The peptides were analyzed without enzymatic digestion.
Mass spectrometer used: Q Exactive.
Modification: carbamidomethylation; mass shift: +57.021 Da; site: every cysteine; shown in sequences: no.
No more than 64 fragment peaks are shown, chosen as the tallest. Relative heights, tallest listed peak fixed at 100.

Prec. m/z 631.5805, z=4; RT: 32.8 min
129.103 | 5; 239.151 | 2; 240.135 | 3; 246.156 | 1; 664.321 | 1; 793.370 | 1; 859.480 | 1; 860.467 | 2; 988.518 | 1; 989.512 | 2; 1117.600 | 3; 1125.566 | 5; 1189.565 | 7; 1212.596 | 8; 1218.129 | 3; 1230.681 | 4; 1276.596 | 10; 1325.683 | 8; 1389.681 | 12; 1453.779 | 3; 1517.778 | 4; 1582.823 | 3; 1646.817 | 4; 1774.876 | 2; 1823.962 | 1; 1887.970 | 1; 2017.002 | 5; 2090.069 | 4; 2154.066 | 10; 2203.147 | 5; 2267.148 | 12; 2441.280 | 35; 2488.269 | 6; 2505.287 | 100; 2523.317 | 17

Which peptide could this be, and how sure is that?
QKLHELQEKLSPLGEEM[Oxidation]RDRA
Reliability: 99%

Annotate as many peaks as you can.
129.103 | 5 [?]; 239.151 | 2 [b2-18]; 240.135 | 3 [b2-17]; 246.156 | 1 [y2]; 664.321 | 1 [y5]; 793.370 | 1 [y6]; 859.480 | 1 [b7-18]; 860.467 | 2 [b7-17]; 988.518 | 1 [b8-18]; 989.512 | 2 [b8-17]; 1117.600 | 3 [b9-17]; 1125.566 | 5 [y19-17^2]; 1189.565 | 7 [y10]; 1212.596 | 8 [y11-64]; 1218.129 | 3 [?]; 1230.681 | 4 [b10-17]; 1276.596 | 10 [y11]; 1325.683 | 8 [y12-64]; 1389.681 | 12 [y12]; 1453.779 | 3 [y13-64]; 1517.778 | 4 [y13]; 1582.823 | 3 [y14-64]; 1646.817 | 4 [y14]; 1774.876 | 2 [y15]; 1823.962 | 1 [y16-64]; 1887.970 | 1 [y16]; 2017.002 | 5 [y17]; 2090.069 | 4 [y18-64]; 2154.066 | 10 [y18]; 2203.147 | 5 [y19-64]; 2267.148 | 12 [y19]; 2441.280 | 35 [?]; 2488.269 | 6 [?]; 2505.287 | 100 [?]; 2523.317 | 17 [p]

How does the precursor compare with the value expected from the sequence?
We calculate m/z 631.5801, so the error is +0.7 ppm.

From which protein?
Apolipoprotein A-I (APOA1, P02647), residues 156 to 176.